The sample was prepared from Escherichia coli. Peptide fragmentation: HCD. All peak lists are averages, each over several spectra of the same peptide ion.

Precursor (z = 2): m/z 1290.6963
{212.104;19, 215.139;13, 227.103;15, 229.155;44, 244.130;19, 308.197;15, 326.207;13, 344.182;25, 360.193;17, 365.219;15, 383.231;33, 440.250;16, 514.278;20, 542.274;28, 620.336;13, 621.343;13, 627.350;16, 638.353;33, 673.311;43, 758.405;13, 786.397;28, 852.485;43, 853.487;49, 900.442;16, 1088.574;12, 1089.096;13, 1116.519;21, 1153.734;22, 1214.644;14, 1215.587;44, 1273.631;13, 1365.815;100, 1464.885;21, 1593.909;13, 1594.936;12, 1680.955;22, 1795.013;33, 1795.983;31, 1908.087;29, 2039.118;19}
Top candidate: GLYAHMLNSEVPDLELGGVLIALR
Est. probability: 90%
Formula: C116H190N30O34S | Theoretical neutral mass: 2579.3781 Da | Order taken from the database: G1-H5, S9-E10, P12-D13, L14-R24
Labelled peaks: 1365.815 is y13 | 1215.587 is b11 | 673.311 is b6 | 1795.013 is y17 | 1908.087 is y18 | 542.274 is b5 | 786.397 is b7 | 1680.955 is y16 | 1153.734 is y11 | 1464.885 is y14 | 1116.519 is b10 | 514.278 is a5 | 2039.118 is y19 | 900.442 is b8 | 758.405 is a7